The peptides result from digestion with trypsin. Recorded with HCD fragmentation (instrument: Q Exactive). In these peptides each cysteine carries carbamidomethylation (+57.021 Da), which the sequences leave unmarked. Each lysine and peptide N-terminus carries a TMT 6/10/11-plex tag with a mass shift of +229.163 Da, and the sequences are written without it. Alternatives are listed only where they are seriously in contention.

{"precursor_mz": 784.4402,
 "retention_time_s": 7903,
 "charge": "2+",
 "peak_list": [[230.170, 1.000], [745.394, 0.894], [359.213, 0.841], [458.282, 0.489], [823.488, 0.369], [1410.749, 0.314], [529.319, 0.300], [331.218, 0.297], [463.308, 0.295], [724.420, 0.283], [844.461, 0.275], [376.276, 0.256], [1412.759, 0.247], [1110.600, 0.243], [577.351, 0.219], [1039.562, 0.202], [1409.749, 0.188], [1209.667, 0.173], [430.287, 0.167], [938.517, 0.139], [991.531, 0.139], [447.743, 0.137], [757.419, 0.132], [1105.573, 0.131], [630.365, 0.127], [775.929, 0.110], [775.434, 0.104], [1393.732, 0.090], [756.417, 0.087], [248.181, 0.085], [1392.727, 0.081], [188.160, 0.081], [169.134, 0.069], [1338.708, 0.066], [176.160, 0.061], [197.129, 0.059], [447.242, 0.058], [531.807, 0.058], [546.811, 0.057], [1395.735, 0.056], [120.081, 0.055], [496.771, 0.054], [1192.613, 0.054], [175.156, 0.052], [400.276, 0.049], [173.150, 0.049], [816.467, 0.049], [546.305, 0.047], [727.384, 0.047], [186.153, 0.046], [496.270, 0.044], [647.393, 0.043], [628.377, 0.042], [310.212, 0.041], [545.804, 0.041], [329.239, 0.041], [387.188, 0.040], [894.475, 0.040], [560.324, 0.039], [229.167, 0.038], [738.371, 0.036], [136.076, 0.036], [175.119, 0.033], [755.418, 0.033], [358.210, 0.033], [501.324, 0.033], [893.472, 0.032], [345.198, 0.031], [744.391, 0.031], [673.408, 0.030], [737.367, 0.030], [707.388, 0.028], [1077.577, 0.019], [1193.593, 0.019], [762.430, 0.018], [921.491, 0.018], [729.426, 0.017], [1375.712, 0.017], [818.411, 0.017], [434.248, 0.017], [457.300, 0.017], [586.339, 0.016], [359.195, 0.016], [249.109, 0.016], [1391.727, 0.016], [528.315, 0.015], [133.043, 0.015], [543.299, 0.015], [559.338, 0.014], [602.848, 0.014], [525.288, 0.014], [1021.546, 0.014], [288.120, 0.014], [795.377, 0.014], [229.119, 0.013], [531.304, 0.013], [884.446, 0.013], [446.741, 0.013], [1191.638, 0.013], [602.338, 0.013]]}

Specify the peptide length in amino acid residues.
10 amino acid residues.

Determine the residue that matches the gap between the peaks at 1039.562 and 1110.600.
Subtraction gives 71.038, which matches the residue mass of alanine (A) (71.037).

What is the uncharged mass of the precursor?
Neutral mass: 1566.866 Da; formula: (m/z − 1.00728) × 2.

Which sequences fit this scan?
EVATDVFNSK
Match probability: 99%

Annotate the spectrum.
y(1) = 376.276, y(2) = 463.308, y(3) = 577.351, y(4) = 724.420, y(5) = 823.488, y(6) = 938.517, y(7) = 1039.562, y(8) = 1110.600, y(9) = 1209.667, b(1) = 359.213, b(2) = 458.282, b(3) = 529.319, b(4) = 630.365, b(5) = 745.394, b(6) = 844.461, b(7) = 991.531, b(8) = 1105.573, b(9) = 1192.613, y(3)-H2O = 559.338, y(3)-NH3 = 560.324, y(4)-NH3 = 707.388, y(6)-NH3 = 921.491, y(7)-H2O = 1021.546, b(5)-H2O = 727.384, a(1) = 331.218, a(2) = 430.287, a(3) = 501.324, a(6) = 816.467, a(8) = 1077.577, prec-H2O++ = 775.434, prec-NH3++ = 775.929, internal-ATD = 288.120, internal-VATD = 387.188, F immonium = 120.081, whole tag = 230.170

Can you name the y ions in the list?
y1, y2, y3, y4, y5, y6, y7, y8 and y9.

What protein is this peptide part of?
Tumor necrosis factor alpha-induced protein 8 (TNFAIP8, O95379), residues 10 to 19.